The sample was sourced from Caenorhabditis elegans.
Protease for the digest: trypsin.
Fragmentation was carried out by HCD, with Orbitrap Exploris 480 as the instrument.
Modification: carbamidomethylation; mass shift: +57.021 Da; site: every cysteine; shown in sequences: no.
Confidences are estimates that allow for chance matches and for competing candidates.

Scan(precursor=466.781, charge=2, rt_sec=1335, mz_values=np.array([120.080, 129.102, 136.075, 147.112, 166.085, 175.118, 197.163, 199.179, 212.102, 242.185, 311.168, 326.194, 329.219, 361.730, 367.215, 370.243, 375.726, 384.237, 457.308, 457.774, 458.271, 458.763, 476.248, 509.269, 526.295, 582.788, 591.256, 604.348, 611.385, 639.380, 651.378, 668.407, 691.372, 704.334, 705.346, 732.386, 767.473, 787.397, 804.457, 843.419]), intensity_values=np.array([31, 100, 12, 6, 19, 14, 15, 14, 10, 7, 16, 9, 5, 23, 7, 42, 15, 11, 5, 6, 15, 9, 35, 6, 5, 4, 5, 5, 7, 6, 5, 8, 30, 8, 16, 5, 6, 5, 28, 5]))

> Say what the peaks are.
166.085 is y1 | 476.248 is y4 | 604.348 is y5 | 691.372 is y6 | 804.457 is y7 | 242.185 is b2 | 329.219 is b3 | 457.308 is b4 | 668.407 is b6 | 767.473 is b7 | 384.237 is b7^2 | 651.378 is b6-NH3 | 326.194 is b6-NH3^2 | 375.726 is b7-NH3^2 | 457.774 is precursor-H2O^2 | 458.271 is precursor-NH3^2 | 212.102 is int PN | 311.168 is int PNV | 120.080 is Imm-F

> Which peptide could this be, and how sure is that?
KLSKPNVF
Assignment confidence: very high

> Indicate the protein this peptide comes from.
Transmembrane GTPase fzo-1 (fzo-1, Q23424), residues 259 to 266.

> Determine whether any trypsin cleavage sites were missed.
The peptide has 1, after K1.

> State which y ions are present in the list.
y1, y4, y5, y6 and y7.